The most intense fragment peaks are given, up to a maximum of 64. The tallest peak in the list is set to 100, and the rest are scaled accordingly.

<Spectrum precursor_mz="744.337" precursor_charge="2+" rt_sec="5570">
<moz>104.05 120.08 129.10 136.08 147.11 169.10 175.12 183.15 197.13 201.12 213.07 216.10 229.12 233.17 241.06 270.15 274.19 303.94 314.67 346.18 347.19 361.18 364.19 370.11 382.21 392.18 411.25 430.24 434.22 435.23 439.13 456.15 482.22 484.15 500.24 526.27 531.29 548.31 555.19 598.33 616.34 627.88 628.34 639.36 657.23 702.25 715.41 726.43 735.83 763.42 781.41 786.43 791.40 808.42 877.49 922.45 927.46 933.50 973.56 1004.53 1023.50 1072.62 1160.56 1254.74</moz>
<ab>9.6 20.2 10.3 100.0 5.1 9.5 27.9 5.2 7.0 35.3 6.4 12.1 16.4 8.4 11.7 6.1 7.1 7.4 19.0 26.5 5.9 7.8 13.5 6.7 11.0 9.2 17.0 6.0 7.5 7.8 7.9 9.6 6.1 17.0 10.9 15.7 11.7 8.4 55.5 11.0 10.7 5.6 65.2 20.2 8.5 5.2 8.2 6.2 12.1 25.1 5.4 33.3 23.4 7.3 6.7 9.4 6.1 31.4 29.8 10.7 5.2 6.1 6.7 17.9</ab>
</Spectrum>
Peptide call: C[Pyro-carbamidomethyl]PENAFFLDHVR (confidence 0.75)
Annotation:
ion	m/z
b5+	555.19
y6+	786.43
y7+	933.50
y1+	175.12
immonium F	120.08
y5+	639.36
y3+	411.25
b4+	484.15
y4+	526.27
precursor-NH3++	735.83
b2+	241.06
y8+	1004.53
a4+	456.15
y2+	274.19
b3+	370.11
a2+	213.07
b6+	702.25

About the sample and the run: The material is from Mus musculus. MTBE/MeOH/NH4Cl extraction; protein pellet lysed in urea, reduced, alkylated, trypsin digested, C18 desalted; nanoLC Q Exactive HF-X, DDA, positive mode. Recorded for this sample: genotype: wild type; health: healthy. Proteins were digested with trypsin. Precursors were fragmented using HCD; instrument: Q Exactive HF-X.